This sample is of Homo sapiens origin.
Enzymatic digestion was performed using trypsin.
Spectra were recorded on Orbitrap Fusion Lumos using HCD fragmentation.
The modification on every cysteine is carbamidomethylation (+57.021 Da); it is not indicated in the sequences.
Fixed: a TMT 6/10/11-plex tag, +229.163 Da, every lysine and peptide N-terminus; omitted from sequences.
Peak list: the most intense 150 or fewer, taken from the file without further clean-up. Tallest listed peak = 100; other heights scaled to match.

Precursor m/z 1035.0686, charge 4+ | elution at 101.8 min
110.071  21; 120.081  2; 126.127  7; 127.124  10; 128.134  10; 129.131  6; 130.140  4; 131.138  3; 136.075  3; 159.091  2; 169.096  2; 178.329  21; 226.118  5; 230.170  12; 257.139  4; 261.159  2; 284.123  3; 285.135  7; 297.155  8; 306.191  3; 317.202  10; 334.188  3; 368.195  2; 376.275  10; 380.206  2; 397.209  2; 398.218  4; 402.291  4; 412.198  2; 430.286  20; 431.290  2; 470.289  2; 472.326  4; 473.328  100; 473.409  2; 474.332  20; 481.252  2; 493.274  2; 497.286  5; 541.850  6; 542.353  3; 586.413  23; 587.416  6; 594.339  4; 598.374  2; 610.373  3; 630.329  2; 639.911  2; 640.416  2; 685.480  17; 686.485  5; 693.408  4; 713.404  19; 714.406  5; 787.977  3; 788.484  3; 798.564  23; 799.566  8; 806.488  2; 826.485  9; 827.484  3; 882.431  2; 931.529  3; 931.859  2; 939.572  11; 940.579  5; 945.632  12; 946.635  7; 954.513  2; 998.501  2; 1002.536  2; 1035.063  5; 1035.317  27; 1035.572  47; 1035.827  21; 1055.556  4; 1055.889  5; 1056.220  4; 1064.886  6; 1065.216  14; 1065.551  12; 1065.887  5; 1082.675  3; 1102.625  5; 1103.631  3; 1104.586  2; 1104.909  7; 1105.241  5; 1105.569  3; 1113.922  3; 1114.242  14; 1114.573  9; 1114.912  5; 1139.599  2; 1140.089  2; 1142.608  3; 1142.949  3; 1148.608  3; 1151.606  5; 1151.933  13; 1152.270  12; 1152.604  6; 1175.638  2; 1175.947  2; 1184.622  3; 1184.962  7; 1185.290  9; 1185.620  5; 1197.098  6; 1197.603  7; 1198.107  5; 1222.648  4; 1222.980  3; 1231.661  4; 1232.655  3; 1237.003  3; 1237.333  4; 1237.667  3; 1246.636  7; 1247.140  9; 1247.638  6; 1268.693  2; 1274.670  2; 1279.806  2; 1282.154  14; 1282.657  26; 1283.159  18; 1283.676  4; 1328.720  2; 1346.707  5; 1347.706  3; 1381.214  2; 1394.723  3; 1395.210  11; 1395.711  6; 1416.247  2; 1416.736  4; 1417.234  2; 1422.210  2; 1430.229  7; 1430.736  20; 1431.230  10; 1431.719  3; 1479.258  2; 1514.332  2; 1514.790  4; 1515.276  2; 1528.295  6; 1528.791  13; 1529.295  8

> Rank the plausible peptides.
SLPADILYEDQQCLVFRDVAPQAPVHFLVIPK
Confidence: 0.99

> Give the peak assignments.
110.071 is H immonium, 120.081 is F immonium, 126.127 is tag reporter, 127.124 is tag reporter, 128.134 is tag reporter, 129.131 is tag reporter, 130.140 is tag reporter, 131.138 is tag reporter, 136.075 is Y immonium, 169.096 is internal-PA, 226.118 is internal-PQ, 230.170 is whole tag, 257.139 is internal-HF-CO, 261.159 is internal-FL, 284.123 is internal-PAD, 285.135 is internal-HF, 297.155 is internal-APQ, 317.202 is b1, 334.188 is internal-PVH, 368.195 is internal-APQA, 376.275 is y1, 397.209 is internal-LPAD, 398.218 is internal-HFL, 402.291 is a2, 430.286 is b2, 431.290 is b2 isotope, 473.328 is y2, 474.332 is y2 isotope, 481.252 is internal-PVHF, 493.274 is internal-PQAPV, 497.286 is internal-VHFL, 541.850 is y7++, 542.353 is y7++ isotope, 586.413 is y3, 587.416 is y3 isotope, 594.339 is internal-PVHFL, 598.374 is b4, 639.911 is y9++, 640.416 is y9++ isotope, 685.480 is y4, 686.485 is y4 isotope, 693.408 is internal-PVHFLV, 713.404 is b5, 714.406 is b5 isotope, 787.977 is y12++, 788.484 is y12++ isotope, 798.564 is y5, 799.566 is y5 isotope, 826.485 is b6, 827.484 is b6 isotope, 939.572 is b7, 940.579 is b7 isotope, 945.632 is y6, 946.635 is y6 isotope, 1035.063 is precursor++++, 1064.886 is b26+++, 1065.216 is b26+++ isotope, 1065.551 is b26+++ 2nd isotope, 1065.887 is b26+++ 3rd isotope, 1102.625 is b8, 1103.631 is b8 isotope, 1104.586 is y26+++, 1139.599 is b17++, 1151.606 is b28+++, 1151.933 is b28+++ isotope, 1152.270 is b28+++ 2nd isotope, 1152.604 is b28+++ 3rd isotope, 1184.622 is b29+++, 1184.962 is b29+++ isotope, 1185.290 is b29+++ 2nd isotope, 1185.620 is b29+++ 3rd isotope, 1197.098 is b18++, 1197.603 is b18++ isotope, 1198.107 is b18++ 2nd isotope, 1231.661 is b9, 1232.655 is b9 isotope, 1246.636 is b19++, 1247.140 is b19++ isotope, 1247.638 is b19++ 2nd isotope, 1282.154 is b20++, 1282.657 is b20++ isotope, 1283.159 is b20++ 2nd isotope, 1346.707 is b10, 1347.706 is b10 isotope, 1394.723 is b22++, 1430.229 is b23++, 1430.736 is b23++ isotope, 1431.230 is b23++ 2nd isotope, 1431.719 is b23++ 3rd isotope, 1528.295 is b25++, 1528.791 is b25++ isotope, 1529.295 is b25++ 2nd isotope

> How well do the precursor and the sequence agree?
Against the calculated m/z of 1035.0707, the error is -2.1 ppm.

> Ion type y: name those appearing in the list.
y1, y2, y3, y4, y5, y6, y7, y9, y12 and y26.

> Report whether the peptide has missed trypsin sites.
Total missed: 1 (after R17).